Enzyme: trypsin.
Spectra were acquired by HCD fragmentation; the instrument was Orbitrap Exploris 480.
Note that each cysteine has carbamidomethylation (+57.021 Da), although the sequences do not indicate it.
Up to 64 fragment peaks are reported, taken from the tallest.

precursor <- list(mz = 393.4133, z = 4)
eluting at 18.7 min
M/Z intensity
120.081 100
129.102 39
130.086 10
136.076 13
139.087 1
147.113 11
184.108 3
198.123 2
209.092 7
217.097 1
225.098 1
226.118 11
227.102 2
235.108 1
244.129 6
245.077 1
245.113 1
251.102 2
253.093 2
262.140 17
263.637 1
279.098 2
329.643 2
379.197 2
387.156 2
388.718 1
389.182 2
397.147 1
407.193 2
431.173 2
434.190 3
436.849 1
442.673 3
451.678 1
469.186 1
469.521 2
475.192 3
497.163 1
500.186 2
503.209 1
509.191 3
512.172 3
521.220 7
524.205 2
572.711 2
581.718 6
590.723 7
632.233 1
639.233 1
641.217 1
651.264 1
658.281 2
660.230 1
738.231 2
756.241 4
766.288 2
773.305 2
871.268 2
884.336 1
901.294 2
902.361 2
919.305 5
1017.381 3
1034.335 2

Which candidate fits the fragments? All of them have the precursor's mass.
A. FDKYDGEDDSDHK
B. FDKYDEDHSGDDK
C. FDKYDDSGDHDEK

B.

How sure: 0.99
Ion assignments:
120.081 immonium F
129.102 y(1)-H2O
130.086 y(1)-NH3
136.076 immonium Y
147.113 y(1)
225.098 int HS
235.108 a(2)
244.129 y(2)-H2O
245.077 int DE
245.113 y(2)-NH3
251.102 int YD-CO
253.093 int DH
262.140 y(2)
279.098 int YD
329.643 y(6)++
387.156 y(7)++
397.147 int DHSG
407.193 int DKY
434.190 y(4)
436.849 y(11)+++
442.673 y(8)-H2O++
451.678 y(8)++
475.192 y(12)+++
497.163 int DEDH
500.186 y(9)-H2O++
503.209 y(5)-H2O
509.191 y(9)++
521.220 y(5)
581.718 y(10)-H2O++
590.723 y(10)++
658.281 y(6)
773.305 y(7)
884.336 y(8)-H2O
1017.381 y(9)